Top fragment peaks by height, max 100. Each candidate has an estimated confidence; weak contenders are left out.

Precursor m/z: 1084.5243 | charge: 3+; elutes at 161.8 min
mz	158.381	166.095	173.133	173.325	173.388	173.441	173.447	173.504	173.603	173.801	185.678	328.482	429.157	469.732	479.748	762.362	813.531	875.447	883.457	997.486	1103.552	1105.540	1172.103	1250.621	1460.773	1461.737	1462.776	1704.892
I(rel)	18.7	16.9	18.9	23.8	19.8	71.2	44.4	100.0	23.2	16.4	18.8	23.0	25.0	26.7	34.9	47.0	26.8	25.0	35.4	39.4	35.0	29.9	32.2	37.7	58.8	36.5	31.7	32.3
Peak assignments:
mz,ion
762.362,y6
875.447,y7
1103.552,y9
1250.621,y10
1460.773,y12
1172.103,y21 2+
Plausible peptides:
#1 MYPTDDSVPLSAGTLDQPLFEVIQEAMQR [0.60]

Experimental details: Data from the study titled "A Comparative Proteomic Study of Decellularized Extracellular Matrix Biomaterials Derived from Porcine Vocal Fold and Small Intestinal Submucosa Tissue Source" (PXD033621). Biological source: Sus scrofa. Conditions of this sample: material: vocal fold; treatment: native (not decellularized). Proteins were subjected to digestion with trypsin. Instrument | Orbitrap Fusion.